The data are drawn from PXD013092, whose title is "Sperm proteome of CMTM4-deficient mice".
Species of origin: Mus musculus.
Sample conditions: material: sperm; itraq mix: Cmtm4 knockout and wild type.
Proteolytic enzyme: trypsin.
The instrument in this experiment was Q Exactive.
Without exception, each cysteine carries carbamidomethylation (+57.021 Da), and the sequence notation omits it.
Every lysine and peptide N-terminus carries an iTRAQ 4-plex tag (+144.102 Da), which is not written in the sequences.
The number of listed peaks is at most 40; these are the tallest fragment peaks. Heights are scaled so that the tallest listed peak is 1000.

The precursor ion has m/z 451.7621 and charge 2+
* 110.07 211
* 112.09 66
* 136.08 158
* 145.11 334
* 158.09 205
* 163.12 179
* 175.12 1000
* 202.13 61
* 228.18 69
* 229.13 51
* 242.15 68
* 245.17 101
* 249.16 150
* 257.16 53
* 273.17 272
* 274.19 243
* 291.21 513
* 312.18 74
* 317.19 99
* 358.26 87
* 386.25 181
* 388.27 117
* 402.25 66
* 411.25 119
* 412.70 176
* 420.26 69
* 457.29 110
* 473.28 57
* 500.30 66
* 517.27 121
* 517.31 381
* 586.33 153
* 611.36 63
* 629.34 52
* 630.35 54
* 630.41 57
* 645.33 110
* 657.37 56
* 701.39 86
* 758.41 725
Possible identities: {"GALAEAAR": "99%"}
Modified residues: only the fixed ones | Precursor error: -0.7 ppm | Bond coverage: 7 of 7 | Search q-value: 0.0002 | Taxon: Mus musculus | Precursor neutral mass: 901.510 Da | Order taken from the database: none
Assignments: 175.12 y_1; 145.11 whole tag; 273.17 b_2; 158.09 y_1-NH3; 386.25 b_3; 586.33 b_5; 517.27 y_5; 457.29 b_4; 245.17 a_2; 317.19 y_3; 358.26 a_3; 701.39 y_7; 112.09 Imm-R-NH3; 202.13 b_1; 657.37 b_6; 630.35 y_6; 229.13 y_2-NH3